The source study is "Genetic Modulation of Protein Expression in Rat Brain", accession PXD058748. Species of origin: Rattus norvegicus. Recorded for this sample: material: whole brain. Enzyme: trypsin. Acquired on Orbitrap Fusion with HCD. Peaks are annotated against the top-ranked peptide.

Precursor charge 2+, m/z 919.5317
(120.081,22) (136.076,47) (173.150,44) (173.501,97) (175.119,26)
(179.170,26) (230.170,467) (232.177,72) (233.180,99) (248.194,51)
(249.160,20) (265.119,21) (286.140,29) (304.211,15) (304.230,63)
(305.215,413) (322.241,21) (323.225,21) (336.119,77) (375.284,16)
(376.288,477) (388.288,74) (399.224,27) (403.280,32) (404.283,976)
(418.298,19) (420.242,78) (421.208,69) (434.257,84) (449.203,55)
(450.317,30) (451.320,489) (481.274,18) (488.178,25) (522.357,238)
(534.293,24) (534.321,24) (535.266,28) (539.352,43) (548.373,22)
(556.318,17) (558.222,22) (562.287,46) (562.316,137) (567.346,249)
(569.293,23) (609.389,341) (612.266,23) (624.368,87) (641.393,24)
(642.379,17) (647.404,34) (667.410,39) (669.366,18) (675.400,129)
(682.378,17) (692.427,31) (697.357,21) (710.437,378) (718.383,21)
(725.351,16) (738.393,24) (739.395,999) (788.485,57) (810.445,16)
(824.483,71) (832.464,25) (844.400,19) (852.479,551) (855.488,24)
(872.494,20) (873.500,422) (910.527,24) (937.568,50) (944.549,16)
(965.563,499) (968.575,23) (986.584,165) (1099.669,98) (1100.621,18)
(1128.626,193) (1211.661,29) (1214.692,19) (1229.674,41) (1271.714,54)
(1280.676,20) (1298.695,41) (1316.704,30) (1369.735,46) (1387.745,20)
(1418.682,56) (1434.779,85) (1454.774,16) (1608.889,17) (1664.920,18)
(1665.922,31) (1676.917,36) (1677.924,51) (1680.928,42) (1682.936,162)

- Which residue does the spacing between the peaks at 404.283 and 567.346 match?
  The interval measures 163.063 and matches tyrosine (Y), residue mass 163.063.

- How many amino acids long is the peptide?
  Number of residues: 11.

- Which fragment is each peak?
  136.076 immonium Y | 265.119 YT internal | 286.140 GDI internal | 305.215 tag ion | 336.119 YGD internal | 376.288 a1 | 399.224 GDII internal | 404.283 b1 | 449.203 YGDI internal | 451.320 y1 | 522.357 y2 | 539.352 a2 | 567.346 b2 | 609.389 y3 | 624.368 b3 | 692.427 y4-H2O | 710.437 y4 | 739.395 b4 | 824.483 a5 | 852.479 b5 | 855.488 y5-H2O | 873.500 y5 | 910.527 precursor-H2O^2 | 937.568 a6 | 965.563 b6 | 968.575 y6-H2O | 986.584 y6 | 1099.669 y7 | 1128.626 b7 | 1211.661 b8-H2O | 1214.692 y8 | 1229.674 b8 | 1271.714 y9 | 1298.695 b9-H2O | 1316.704 b9 | 1369.735 b10-H2O | 1387.745 b10 | 1434.779 y10

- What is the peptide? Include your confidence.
  (+304.21)-VYGDIIYTSAK(+304.21), probability 0.99

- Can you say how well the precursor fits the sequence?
  Referenced to the computed m/z of 919.5314, the error is +0.3 ppm.

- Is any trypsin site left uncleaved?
  No.